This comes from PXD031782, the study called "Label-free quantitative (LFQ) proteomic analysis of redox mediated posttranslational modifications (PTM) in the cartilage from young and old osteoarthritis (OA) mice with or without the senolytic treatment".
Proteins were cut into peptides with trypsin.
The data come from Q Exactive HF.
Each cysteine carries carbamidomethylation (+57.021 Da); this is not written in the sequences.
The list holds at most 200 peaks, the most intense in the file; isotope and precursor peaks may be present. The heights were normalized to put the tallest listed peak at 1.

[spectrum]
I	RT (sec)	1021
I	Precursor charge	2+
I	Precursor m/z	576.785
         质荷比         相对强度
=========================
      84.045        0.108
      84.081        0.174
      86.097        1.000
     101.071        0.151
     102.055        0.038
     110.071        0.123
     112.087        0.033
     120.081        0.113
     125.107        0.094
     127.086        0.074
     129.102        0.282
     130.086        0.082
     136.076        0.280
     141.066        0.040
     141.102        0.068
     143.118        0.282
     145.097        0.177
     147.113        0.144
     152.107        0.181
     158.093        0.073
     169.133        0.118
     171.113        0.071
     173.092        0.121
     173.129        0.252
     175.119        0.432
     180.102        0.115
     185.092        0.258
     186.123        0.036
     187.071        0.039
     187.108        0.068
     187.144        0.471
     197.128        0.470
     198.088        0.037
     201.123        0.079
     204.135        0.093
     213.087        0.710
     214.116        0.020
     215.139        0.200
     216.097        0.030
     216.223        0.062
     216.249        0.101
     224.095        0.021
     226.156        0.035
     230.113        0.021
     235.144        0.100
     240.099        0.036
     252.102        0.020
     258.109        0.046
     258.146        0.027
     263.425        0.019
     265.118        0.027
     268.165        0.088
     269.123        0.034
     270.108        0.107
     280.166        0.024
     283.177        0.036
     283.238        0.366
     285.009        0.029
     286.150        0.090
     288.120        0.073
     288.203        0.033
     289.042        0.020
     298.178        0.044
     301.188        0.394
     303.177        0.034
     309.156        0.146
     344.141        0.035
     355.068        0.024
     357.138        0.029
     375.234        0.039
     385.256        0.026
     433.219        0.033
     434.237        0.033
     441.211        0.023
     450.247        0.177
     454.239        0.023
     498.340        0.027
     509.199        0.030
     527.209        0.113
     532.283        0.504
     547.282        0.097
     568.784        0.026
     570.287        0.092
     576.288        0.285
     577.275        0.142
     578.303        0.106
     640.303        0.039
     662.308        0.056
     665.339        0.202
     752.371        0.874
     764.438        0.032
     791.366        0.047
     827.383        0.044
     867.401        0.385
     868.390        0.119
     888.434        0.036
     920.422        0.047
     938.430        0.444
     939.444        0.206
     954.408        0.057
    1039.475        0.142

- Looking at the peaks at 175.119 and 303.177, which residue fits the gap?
  The peaks are 128.058 apart, matching glutamine (Q) with residue mass 128.059.

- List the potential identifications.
  LTADSSQFQR [firm]

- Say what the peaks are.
  84.045 imm. Q-NH3, 86.097 imm. L/I, 101.071 imm. Q, 112.087 imm. R-NH3, 120.081 imm. F, 145.097 int TA-CO, 158.093 y1-NH3+, 173.092 int TA, 175.119 y1+, 187.071 int AD, 187.144 a2+, 197.128 b2-H2O+, 198.088 int SQ-H2O, 215.139 b2+, 216.097 int SQ, 268.165 b3-H2O+, 270.108 int TAD-H2O, 286.150 y2-NH3+, 288.120 int TAD, 303.177 y2+, 433.219 y3-NH3+, 450.247 y3+, 665.339 y5+, 752.371 y6+, 867.401 y7+, 920.422 y8-H2O+, 938.430 y8+, 1039.475 y9+